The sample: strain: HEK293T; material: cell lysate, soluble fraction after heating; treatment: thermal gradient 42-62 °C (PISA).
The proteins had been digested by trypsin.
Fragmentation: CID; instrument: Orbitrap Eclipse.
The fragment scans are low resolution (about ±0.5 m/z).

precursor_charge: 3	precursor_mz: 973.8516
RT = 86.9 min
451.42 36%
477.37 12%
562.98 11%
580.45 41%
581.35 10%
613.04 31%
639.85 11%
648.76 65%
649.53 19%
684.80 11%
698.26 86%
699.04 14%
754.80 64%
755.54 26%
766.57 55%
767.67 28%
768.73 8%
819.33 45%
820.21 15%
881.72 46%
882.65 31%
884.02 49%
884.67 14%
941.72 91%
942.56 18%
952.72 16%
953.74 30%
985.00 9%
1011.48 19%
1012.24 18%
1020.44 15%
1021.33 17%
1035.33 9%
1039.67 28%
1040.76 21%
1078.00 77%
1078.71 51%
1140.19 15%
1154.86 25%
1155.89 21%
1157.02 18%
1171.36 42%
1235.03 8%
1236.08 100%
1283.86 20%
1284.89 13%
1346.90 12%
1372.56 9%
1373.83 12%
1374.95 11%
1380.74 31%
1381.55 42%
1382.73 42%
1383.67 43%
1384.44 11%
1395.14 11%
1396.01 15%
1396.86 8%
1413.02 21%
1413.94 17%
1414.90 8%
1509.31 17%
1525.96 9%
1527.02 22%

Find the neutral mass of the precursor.
2918.533 Da, i.e. (m/z − 1.00728) × 3.

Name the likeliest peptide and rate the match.
(tmtpro)-K(tmtpro)QEETAVLEEDSADWEK(tmtpro)
Confidence: confident
Runners-up: none in contention

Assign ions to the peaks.
451.42 is y1 | 580.45 is y2 | 766.57 is y3 | 881.72 is y4 | 952.72 is y5 | 1039.67 is y6 | 1283.86 is y8 | 1525.96 is y10 | 613.04 is b5++ | 648.76 is b6++ | 698.26 is b7++ | 754.80 is b8++ | 819.33 is b9++ | 985.00 is b12++ | 1020.44 is b13++ | 1078.00 is b14++ | 581.35 is y2 isotope | 767.67 is y3 isotope | 882.65 is y4 isotope | 1040.76 is y6 isotope | 1284.89 is y8 isotope

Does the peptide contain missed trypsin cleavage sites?
Yes; the enzyme missed 1, after K1.

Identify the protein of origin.
Synapse-associated protein 1 (SYAP1, Q96A49), residues 302 to 318.

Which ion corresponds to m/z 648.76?
The m/z 648.76 peak is b6++, meaning the first 6 residues (KQEETA), charge 2+.